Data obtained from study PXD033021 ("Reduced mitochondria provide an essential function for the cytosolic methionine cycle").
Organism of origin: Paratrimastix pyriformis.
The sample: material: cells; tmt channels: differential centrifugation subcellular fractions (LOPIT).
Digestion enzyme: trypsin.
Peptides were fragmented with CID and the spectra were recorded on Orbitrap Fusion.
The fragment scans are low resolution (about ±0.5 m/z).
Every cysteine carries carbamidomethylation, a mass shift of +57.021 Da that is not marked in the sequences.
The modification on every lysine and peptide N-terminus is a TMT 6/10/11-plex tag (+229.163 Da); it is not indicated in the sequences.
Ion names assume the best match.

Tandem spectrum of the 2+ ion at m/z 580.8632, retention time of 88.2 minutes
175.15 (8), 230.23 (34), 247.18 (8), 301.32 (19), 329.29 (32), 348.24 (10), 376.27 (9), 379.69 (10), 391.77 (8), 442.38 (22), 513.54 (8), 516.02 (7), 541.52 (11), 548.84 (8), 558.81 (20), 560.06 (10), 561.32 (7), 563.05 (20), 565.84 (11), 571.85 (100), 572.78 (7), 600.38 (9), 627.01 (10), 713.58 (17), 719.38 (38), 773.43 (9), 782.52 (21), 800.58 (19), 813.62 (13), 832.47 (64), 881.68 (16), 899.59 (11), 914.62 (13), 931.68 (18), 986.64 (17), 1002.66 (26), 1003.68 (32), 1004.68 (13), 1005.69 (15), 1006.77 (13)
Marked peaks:
* 571.85 = precursor-H2O++
* 832.47 = y8
* 719.38 = y7
* 329.29 = b1
* 442.38 = b2
* 782.52 = b6-H2O
* 800.58 = b6
* 301.32 = a1
* 713.58 = b5
* 986.64 = b8
* 881.68 = b7-H2O
* 899.59 = b7
* 600.38 = b4
* 175.15 = y1
* 561.32 = y5
Peptide matches:
- VLGTLSVSR 0.99
Chemical formula: C48[13C]4H94N13[15N]O15
Monoisotopic mass: 1159.7128 Da
Precursor error: -0.8 ppm
Intensity explained: 54%
Cleavages seen: 7 of 8
Taxon: Paratrimastix pyriformis
Observed mass: 1159.712 Da
Stretches of unproven order: G3-T4